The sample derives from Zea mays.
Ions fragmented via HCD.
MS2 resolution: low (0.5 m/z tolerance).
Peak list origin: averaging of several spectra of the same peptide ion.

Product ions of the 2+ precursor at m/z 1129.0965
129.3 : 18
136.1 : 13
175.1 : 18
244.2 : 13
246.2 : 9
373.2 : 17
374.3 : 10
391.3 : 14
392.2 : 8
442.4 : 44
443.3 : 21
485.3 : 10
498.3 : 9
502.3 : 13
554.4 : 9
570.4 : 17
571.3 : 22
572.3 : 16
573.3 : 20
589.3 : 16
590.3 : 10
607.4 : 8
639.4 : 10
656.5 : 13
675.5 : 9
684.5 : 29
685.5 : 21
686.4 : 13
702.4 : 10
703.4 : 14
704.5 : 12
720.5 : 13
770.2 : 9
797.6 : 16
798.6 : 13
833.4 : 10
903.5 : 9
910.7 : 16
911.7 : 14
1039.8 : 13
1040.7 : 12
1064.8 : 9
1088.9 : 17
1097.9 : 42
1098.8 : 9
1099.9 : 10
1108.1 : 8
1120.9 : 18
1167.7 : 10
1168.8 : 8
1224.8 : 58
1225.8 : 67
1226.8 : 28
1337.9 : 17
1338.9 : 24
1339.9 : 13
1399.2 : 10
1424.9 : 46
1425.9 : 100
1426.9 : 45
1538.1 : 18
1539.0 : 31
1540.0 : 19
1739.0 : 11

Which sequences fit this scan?
ENM[Oxidation]ESLISIGQELLNKPVAR - 99%

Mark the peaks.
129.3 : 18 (?)
136.1 : 13 (?)
175.1 : 18 (y1)
244.2 : 13 (b2)
246.2 : 9 (y2)
373.2 : 17 (b3-18)
374.3 : 10 (?)
391.3 : 14 (b3)
392.2 : 8 (?)
442.4 : 44 (y4)
443.3 : 21 (?)
485.3 : 10 (?)
498.3 : 9 (?)
502.3 : 13 (b4-18)
554.4 : 9 (?)
570.4 : 17 (y5)
571.3 : 22 (?)
572.3 : 16 (?)
573.3 : 20 (?)
589.3 : 16 (b5-18)
590.3 : 10 (?)
607.4 : 8 (b5)
639.4 : 10 (?)
656.5 : 13 (?)
675.5 : 9 (?)
684.5 : 29 (y6)
685.5 : 21 (?)
686.4 : 13 (?)
702.4 : 10 (b6-18)
703.4 : 14 (b6-17)
704.5 : 12 (?)
720.5 : 13 (?)
770.2 : 9 (?)
797.6 : 16 (y7)
798.6 : 13 (?)
833.4 : 10 (b7)
903.5 : 9 (b8-17)
910.7 : 16 (y8)
911.7 : 14 (?)
1039.8 : 13 (y9)
1040.7 : 12 (?)
1064.8 : 9 (y19^2)
1088.9 : 17 (?)
1097.9 : 42 (?)
1098.8 : 9 (?)
1099.9 : 10 (?)
1108.1 : 8 (?)
1120.9 : 18 (?)
1167.7 : 10 (y10)
1168.8 : 8 (y10 13C)
1224.8 : 58 (y11)
1225.8 : 67 (?)
1226.8 : 28 (?)
1337.9 : 17 (y12)
1338.9 : 24 (?)
1339.9 : 13 (?)
1399.2 : 10 (?)
1424.9 : 46 (y13)
1425.9 : 100 (?)
1426.9 : 45 (?)
1538.1 : 18 (y14)
1539.0 : 31 (?)
1540.0 : 19 (?)
1739.0 : 11 (?)

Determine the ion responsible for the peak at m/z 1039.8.
The peak at m/z 1039.8 is the ion y9, which here means the last 9 residues (ELLNKPVAR), charge 1+.